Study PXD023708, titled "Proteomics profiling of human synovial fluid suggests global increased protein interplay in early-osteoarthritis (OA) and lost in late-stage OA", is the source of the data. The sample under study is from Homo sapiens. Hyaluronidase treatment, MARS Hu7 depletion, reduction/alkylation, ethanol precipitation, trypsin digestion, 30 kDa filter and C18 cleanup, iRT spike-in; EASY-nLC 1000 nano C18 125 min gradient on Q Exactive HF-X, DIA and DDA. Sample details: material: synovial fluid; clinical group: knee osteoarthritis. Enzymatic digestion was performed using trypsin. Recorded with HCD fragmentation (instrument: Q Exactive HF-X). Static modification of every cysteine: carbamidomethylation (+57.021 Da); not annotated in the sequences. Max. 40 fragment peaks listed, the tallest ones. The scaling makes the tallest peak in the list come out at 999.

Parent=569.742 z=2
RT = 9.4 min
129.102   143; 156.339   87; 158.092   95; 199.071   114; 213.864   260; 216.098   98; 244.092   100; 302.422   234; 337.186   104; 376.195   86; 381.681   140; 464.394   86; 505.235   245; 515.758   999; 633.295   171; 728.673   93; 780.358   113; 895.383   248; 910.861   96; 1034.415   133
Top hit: NEDFQESNR
Certainty: 99%
Intensity explained: 36%
Protein match: Ceruloplasmin (CP, P00450)
Protein's organism: Homo sapiens
Peptide ends: one end was not made by the enzyme
Matched peaks: 376.195 = y3, 505.235 = y4, 633.295 = y5, 780.358 = y6, 895.383 = y7, 244.092 = b2, 158.092 = y1-NH3, 381.681 = y6-H2O 2+, 216.098 = a2